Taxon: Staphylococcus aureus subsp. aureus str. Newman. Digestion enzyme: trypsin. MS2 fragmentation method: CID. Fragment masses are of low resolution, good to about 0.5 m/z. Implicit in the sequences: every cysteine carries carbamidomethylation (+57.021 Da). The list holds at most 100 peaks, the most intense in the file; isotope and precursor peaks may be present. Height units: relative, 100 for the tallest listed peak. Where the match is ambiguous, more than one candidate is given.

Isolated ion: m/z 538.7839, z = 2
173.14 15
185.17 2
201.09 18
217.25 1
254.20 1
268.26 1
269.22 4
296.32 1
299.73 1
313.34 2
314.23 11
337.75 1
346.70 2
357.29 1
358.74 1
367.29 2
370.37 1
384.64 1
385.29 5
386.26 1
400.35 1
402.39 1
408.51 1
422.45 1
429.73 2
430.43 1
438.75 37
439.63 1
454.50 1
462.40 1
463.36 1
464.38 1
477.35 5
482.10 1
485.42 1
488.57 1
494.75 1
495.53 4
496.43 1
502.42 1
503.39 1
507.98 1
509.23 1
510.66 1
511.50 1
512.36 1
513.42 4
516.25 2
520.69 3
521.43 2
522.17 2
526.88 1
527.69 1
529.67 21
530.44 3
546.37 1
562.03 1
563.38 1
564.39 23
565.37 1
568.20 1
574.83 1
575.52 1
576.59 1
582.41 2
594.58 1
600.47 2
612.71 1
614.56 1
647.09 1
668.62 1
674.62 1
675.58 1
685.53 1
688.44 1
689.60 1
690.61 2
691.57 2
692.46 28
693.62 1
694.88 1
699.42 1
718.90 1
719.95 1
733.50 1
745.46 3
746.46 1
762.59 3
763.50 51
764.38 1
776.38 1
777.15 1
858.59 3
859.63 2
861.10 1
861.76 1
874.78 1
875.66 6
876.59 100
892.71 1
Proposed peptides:
#1 TVIAQSYER[+10.0083] | 99%
PTMs: a heavy SILAC label on R9
Mass error: -0.5 ppm
Share of listed intensity explained: 81%
Backbone bonds with an ion: 5 of 8
Residues the ladder does not order: T1-V2, Y7-R9
Annotated peaks: a2 at 173.14, b2 at 201.09, y2 or b3 at 314.23, y5++ at 346.70, b4 at 385.29, b4 13C at 386.26, y7++ at 438.75, y3 at 477.35, b5-H2O at 495.53, b5-H2O 13C at 496.43, b5 at 513.42, precursor-H2O++ at 529.67, y4 at 564.39, y4 13C at 565.37, b6 at 600.47, y5 at 692.46, y5 13C at 693.62, y6 at 763.50, y6 13C at 764.38, y7-H2O at 858.59, y7-H2O 13C at 859.63, b8-NH3 at 875.66, y7 at 876.59